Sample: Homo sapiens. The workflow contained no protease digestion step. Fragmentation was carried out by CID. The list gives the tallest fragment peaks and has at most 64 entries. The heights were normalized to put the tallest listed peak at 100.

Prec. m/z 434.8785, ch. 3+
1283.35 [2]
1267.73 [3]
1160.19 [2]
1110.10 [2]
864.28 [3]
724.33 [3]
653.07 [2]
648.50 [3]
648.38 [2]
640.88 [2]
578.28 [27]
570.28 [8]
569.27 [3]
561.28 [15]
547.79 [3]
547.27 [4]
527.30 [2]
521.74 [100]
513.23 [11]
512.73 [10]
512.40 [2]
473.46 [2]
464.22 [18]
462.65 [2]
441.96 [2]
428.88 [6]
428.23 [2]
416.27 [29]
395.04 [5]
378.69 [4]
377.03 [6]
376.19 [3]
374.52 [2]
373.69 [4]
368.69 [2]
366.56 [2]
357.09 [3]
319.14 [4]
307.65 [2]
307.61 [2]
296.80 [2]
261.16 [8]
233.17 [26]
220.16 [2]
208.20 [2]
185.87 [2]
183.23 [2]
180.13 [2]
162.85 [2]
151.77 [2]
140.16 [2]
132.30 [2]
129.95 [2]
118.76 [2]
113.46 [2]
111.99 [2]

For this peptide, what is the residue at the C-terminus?
Tyrosine (Y)

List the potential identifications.
FLDSRHLDHY 99%

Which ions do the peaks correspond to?
a2 at 233.17, b2 at 261.16, y2 at 319.14, b3 at 376.19, b6²⁺ at 378.69, p-H2O³⁺ at 428.88, y7²⁺ at 464.22, y8-H2O²⁺ at 512.73, y8-H2O²⁺ 13C at 513.23, y8²⁺ at 521.74, b9²⁺ at 561.28, y9-H2O²⁺ at 569.27, y9²⁺ at 578.28

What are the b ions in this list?
b2, b3, b6 and b9.

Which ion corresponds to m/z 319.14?
That peak, m/z 319.14, is y2: the last 2 residues (HY), charge 1+.